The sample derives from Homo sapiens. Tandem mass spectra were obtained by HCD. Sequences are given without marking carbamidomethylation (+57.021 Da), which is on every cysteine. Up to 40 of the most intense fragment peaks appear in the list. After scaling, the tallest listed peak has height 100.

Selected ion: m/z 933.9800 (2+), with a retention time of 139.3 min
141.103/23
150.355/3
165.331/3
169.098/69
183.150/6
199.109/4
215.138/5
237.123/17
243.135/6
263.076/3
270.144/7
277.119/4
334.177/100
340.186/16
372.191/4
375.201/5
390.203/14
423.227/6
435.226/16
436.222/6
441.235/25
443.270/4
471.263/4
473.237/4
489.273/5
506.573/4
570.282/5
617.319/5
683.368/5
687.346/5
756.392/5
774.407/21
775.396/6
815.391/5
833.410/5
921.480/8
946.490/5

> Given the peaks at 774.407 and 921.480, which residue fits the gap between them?
The spacing comes out at 147.073. That corresponds to phenylalanine (F), residue mass 147.068.

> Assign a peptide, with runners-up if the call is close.
ELFVQSEIFPLETPAF
Certainty: very high

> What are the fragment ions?
internal PA-CO at 141.103, internal PA at 169.098, internal TP at 199.109, a2 at 215.138, y2 at 237.123, b2 at 243.135, internal TPA at 270.144, y3 at 334.177, internal PLE at 340.186, b3-H2O at 372.191, b3 at 390.203, y4 at 435.226, internal PLET at 441.235, b4-H2O at 471.263, b4 at 489.273, b6-NH3 at 687.346, y7-H2O at 756.392, y7 at 774.407, b7-H2O at 815.391, b7 at 833.410, y8 at 921.480, b8 at 946.490